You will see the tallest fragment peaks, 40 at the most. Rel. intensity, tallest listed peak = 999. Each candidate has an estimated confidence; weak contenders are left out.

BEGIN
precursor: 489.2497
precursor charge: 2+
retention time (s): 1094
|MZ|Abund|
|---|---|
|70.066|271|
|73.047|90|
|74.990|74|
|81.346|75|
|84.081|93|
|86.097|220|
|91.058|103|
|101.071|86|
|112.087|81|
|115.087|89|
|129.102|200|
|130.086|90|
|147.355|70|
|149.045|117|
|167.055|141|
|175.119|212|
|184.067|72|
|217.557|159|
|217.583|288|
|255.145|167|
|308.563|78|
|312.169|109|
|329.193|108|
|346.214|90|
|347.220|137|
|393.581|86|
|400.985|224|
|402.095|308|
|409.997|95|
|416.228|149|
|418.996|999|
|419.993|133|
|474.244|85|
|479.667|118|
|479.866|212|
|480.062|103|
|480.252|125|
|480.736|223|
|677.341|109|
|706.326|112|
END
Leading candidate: SGRNFSGPR
Probability: 99%
Also possible: none close
Calculated mass: 976.4839 Da; Mass error: +1.0 ppm; Intensity explained: 26%; Taxon: Mus musculus; Neutral mass: 976.485 Da; Order not fixed by the main ion series: S1-R3, N4-F5
Peak assignments:
  70.066 imm. P
  112.087 imm. R-NH3
  175.119 y_1
  255.145 y_2-NH3
  312.169 y_3-NH3
  329.193 y_3
  416.228 y_4
  480.252 prec-H2O++
  480.736 prec-NH3++
  677.341 y_6
  706.326 b_7

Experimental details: The sample originates from Mus musculus. The study asks which proteins bind ARAF in NRAS-mutated mouse melanoma cells. Endogenous ARAF was immunoprecipitated from ARAF-only cells (BRAF and CRAF double knockout, 5 replicates) and from control cells with shRNA knockdown of ARAF (4 replicates). The immune complexes were compared by label-free quantitative LC-MS/MS. Recorded for this sample: strain: NRAS-mutated mouse melanoma cells; material: cultured melanoma cells; medium: HAM F-12 with 10% fetal bovine serum; extract: anti-ARAF immunoprecipitation, on-bead tryptic digest. Enzyme: trypsin. The fragmentation method was HCD, and the measurements were made on Q Exactive HF-X.